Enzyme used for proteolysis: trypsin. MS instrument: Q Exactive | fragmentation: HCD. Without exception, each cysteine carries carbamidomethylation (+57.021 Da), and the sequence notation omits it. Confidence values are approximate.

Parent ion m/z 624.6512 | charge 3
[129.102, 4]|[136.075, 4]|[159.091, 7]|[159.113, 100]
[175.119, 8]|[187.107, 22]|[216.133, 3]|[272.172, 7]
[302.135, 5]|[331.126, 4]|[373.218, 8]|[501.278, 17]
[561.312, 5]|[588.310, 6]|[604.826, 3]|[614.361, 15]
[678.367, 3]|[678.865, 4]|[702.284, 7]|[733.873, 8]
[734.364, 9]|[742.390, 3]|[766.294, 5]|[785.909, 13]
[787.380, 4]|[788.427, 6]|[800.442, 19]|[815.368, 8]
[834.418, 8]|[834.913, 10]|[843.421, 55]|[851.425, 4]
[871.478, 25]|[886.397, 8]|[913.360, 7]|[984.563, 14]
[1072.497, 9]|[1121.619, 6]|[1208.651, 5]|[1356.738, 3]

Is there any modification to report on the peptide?
No.

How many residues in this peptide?
Residue count: 16.

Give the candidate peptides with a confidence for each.
SVDSQFSHLAWIQTPR (high)

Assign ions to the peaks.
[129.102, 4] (?)|[136.075, 4] (?)|[159.091, 7] (immonium W)|[159.113, 100] (a2)
[175.119, 8] (y1)|[187.107, 22] (b2)|[216.133, 3] (?)|[272.172, 7] (y2)
[302.135, 5] (b3)|[331.126, 4] (int DSQ)|[373.218, 8] (y3)|[501.278, 17] (y4)
[561.312, 5] (y9²⁺)|[588.310, 6] (?)|[604.826, 3] (y10²⁺)|[614.361, 15] (y5)
[678.367, 3] (y11²⁺)|[678.865, 4] (y11²⁺ M+1)|[702.284, 7] (?)|[733.873, 8] (y12-NH3²⁺)
[734.364, 9] (?)|[742.390, 3] (y12²⁺)|[766.294, 5] (?)|[785.909, 13] (y13²⁺)
[787.380, 4] (?)|[788.427, 6] (?)|[800.442, 19] (y6)|[815.368, 8] (?)
[834.418, 8] (y14-H2O²⁺)|[834.913, 10] (y14-NH3²⁺)|[843.421, 55] (y14²⁺)|[851.425, 4] (?)
[871.478, 25] (y7)|[886.397, 8] (?)|[913.360, 7] (?)|[984.563, 14] (y8)
[1072.497, 9] (b10)|[1121.619, 6] (y9)|[1208.651, 5] (y10)|[1356.738, 3] (?)

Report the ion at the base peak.
That peak, m/z 159.113, is a2: the first 2 residues (SV), charge 1+, minus CO.

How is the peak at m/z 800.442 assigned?
m/z: 800.442 | Ion: y6 | Description: the last 6 residues (WIQTPR), charge 1+

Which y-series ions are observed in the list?
y1, y2, y3, y4, y5, y6, y7, y8, y9, y10, y11, y12, y13 and y14.

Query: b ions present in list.
b2, b3 and b10.